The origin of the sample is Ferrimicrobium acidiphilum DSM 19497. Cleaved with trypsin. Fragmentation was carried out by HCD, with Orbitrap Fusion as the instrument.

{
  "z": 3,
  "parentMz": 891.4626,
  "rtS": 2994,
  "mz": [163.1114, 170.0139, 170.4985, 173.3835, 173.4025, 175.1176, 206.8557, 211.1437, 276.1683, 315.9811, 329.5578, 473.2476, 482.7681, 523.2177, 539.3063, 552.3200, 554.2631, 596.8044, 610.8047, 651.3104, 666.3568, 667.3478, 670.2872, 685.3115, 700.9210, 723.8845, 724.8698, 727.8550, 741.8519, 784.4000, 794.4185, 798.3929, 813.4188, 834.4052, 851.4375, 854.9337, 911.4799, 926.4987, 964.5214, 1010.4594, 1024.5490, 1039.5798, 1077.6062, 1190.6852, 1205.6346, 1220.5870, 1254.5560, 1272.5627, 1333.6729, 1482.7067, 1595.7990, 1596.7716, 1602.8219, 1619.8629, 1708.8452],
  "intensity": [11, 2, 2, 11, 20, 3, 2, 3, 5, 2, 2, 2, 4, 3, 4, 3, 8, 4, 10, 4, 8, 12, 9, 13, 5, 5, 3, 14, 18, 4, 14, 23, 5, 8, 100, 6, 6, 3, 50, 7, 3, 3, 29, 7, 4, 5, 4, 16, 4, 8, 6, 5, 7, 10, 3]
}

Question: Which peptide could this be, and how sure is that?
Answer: FDPYFKPDFDPLLLLGQNYLTR (confident, 99%)

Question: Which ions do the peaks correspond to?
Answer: {"175.12": "y1", "211.14": "internal PL", "276.17": "y2", "482.77": "y8²⁺", "523.22": "b4", "539.31": "y9²⁺", "552.32": "y4", "666.36": "y5", "670.29": "b5", "685.31": "b11²⁺", "700.92": "y12²⁺", "741.85": "b12²⁺", "794.42": "y6", "798.39": "b6", "834.41": "y7-NH3", "851.44": "y7", "854.93": "b14²⁺", "911.48": "b15²⁺", "964.52": "y8", "1010.46": "b8", "1077.61": "y9", "1190.69": "y10", "1205.63": "y20²⁺", "1254.56": "b10-H2O", "1272.56": "b10", "1482.71": "b12", "1595.80": "b13", "1708.85": "b14"}

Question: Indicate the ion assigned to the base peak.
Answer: At m/z 851.4375 the ion is y7, which denotes the last 7 residues (GQNYLTR), charge 1+.

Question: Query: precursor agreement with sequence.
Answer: Expected m/z 891.4635; deviation -1.0 ppm.